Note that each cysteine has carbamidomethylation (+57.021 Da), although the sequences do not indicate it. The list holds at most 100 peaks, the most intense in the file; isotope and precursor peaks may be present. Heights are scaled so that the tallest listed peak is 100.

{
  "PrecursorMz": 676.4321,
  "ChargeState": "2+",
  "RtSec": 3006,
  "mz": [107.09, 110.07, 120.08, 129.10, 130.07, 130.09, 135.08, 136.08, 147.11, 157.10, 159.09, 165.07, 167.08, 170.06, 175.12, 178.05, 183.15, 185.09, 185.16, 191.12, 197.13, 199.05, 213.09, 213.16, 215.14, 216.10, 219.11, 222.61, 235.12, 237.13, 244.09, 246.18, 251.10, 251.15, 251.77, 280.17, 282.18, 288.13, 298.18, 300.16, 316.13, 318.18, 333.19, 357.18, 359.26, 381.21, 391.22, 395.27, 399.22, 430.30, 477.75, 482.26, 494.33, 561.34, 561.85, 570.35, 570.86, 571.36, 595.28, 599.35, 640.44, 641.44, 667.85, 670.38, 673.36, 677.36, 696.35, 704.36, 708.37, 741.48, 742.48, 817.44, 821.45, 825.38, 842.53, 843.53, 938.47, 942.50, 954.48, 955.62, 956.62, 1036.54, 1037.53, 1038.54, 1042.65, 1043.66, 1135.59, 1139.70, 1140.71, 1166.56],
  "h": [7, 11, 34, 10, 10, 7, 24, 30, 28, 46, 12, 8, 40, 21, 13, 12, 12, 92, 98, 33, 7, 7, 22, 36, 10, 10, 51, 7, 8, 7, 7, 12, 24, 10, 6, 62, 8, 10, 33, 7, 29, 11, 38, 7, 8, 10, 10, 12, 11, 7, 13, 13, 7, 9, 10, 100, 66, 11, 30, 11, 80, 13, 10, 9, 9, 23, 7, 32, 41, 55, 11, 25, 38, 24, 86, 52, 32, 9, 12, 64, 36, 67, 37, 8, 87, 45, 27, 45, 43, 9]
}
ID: LVPSLTTPIALVK
Estimated confidence: 99%
Modified residues: none | Calculated monoisotopic mass: 1350.8486 Da | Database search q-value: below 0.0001 | Source protein: Mini-circle protein (RAM_25650, A0A9R0NZQ3) | Taxon: Amycolatopsis mediterranei | Observed mass: 1350.850 Da
Explained peaks:
129.10 → y1-H2O
130.09 → y1-NH3
147.11 → y1
185.16 → a2
213.16 → b2
246.18 → y2
280.17 → int PSL-H2O
282.18 → int PIA
298.18 → int PSL
300.16 → int TTP
359.26 → y3
395.27 → int PIAL
399.22 → int PSLT
430.30 → y4
494.33 → int PIALV
561.34 → y11-H2O++
561.85 → y11-H2O++ M+1
570.35 → y11++
570.86 → y11++ M+1
571.36 → y11++ M+2
640.44 → y6
641.44 → y6 M+1
741.48 → y7
742.48 → y7 M+1
842.53 → y8
843.53 → y8 M+1
955.62 → y9
1042.65 → y10
1043.66 → y10 M+1
1139.70 → y11
1140.71 → y11 M+1
Probably co-isolated: AFVSQILFDGTR/2 at m/z 677.36, with y1 175.12, b2 219.11, b3 318.18, y3 333.19, y5 595.28, y6 708.37, y7 821.45, y9 1036.54

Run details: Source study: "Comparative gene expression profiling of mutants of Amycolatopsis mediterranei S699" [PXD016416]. The analysed material came from Amycolatopsis mediterranei S699. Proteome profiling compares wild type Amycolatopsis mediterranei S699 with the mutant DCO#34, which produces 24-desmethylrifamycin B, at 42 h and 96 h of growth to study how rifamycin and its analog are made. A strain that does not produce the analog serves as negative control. The sample: material: cells. Digestion protease: trypsin. Data acquired on Q Exactive.